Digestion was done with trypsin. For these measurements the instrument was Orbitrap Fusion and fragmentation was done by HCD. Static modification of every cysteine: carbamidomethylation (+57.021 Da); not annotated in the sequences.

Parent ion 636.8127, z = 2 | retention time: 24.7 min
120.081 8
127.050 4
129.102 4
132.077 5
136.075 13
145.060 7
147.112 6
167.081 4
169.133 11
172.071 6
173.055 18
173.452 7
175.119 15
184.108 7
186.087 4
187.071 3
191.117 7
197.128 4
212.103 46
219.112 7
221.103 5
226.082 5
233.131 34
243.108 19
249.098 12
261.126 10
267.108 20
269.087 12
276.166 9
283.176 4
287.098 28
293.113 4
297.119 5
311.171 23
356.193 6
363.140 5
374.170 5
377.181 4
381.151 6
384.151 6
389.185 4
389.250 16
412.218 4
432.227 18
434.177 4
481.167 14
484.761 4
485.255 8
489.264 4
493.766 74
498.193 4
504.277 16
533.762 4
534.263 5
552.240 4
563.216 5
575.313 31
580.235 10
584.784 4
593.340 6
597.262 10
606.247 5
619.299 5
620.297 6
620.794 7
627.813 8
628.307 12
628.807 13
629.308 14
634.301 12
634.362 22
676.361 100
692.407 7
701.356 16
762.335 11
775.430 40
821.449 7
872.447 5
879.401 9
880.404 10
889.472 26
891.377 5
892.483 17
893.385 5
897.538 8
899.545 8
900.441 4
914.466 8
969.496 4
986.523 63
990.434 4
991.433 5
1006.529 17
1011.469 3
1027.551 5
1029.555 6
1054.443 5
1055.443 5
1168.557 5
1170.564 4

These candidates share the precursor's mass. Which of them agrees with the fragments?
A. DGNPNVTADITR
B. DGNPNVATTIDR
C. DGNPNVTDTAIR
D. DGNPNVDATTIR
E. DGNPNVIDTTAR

The answer is A.

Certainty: 0.99
Labelled peaks: 676.361 (y6); 493.766 (y9 2+); 986.523 (y9); 212.103 (int. NP); 775.430 (y7); 575.313 (y5); 287.098 (b3); 889.472 (y8); 311.171 (int. PNV); 173.055 (b2); 389.250 (y3); 504.277 (y4); 175.119 (y1); 481.167 (b5-NH3); 269.087 (b3-H2O); 580.235 (b6-NH3); 597.262 (b6); 276.166 (y2); 485.255 (y9-NH3 2+); 145.060 (a2); 184.108 (int. NP-CO); 172.071 (int. GN); 384.151 (b4); 872.447 (y8-NH3); 484.761 (y9-H2O 2+); 969.496 (y9-NH3); 412.218 (int. PNVT); 498.193 (b5); 187.071 (int. AD)